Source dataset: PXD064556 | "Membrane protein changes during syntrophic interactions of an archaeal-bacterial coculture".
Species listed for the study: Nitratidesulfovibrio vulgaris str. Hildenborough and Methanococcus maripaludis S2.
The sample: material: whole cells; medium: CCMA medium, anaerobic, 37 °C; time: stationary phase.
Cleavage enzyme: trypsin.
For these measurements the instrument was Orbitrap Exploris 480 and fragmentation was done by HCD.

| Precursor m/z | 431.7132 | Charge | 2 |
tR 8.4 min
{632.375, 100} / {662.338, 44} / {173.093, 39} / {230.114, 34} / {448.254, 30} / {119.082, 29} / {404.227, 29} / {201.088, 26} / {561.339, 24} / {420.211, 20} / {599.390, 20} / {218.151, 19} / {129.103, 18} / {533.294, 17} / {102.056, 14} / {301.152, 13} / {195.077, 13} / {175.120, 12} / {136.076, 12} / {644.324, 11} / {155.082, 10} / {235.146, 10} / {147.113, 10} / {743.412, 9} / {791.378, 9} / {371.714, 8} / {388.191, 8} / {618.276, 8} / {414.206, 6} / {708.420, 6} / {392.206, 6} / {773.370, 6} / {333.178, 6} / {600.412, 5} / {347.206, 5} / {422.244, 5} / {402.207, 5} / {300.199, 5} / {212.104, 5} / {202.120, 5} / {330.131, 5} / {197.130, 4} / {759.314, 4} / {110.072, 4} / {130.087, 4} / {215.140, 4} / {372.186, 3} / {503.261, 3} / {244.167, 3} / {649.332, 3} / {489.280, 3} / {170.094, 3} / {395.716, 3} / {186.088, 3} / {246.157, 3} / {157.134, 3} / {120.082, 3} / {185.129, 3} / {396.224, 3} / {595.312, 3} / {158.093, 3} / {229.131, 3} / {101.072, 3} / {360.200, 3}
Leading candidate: AEELSDAK [99%]
Modified residues: none | Chemical formula: C35H59N9O16 | Calculated monoisotopic mass: 861.4080 Da | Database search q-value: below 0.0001 | Protein: Valine--tRNA ligase (valS, Q72E47) | Residues: 861-868 | Organism: Nitratidesulfovibrio vulgaris | Neutral mass: 861.412 Da | Residues whose order the peaks leave open: none
Ions assigned:
- 147.113: y1
- 218.151: y2
- 333.178: y3
- 420.211: y4
- 533.294: y5
- 662.338: y6
- 791.378: y7
- 201.088: b2
- 330.131: b3
- 129.103: y1-H2O
- 130.087: y1-NH3
- 644.324: y6-H2O
- 773.370: y7-H2O
- 173.093: a2
- 102.056: immonium E
Likely also present: TQAITTAR [z=2] - y1 175.120, b2 230.114, y2 246.157, b3 301.152, y3 347.206, y4 448.254, y5 561.339, y6 632.375